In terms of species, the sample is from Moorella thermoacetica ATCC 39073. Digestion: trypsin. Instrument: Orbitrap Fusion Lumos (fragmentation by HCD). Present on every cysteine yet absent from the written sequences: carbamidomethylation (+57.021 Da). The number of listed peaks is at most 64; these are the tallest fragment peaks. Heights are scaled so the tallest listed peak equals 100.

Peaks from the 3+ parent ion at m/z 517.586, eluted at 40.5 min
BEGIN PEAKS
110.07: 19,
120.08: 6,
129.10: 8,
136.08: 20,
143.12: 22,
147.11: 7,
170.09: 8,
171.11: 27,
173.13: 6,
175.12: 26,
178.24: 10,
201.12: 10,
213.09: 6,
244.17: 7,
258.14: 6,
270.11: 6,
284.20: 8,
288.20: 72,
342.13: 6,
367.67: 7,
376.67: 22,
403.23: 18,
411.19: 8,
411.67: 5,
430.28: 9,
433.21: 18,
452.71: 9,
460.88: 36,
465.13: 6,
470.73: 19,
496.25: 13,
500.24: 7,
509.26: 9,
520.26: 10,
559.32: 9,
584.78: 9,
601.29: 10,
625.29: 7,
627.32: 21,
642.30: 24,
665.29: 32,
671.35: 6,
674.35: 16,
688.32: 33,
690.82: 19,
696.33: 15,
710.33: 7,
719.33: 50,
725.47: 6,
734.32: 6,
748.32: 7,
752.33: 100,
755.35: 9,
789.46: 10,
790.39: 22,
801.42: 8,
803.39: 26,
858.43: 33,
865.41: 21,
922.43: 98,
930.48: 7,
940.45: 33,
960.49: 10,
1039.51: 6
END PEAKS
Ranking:
1. LGPDEVHEDEAALR [99%]
Modifications: none
Monoisotopic mass: 1549.7372 Da
Share of listed intensity explained: 49%
Bonds covered: 12 of 13
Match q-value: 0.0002
Peak annotations: immonium H (110.07) | a2 (143.12) | b2 (171.11) | y1 (175.12) | int PD (213.09) | int GPD (270.11) | y2 (288.20) | int PDE (342.13) | y4 (430.28) | y12^3+ (460.88) | y8^2+ (470.73) | y9^2+ (520.26) | y5 (559.32) | y10^2+ (584.78) | y11^2+ (642.30) | y6 (674.35) | y12^2+ (690.82) | y13-H2O^2+ (710.33) | y13^2+ (719.33) | y7 (803.39) | y8-H2O (922.43) | y8 (940.45) | y9 (1039.51)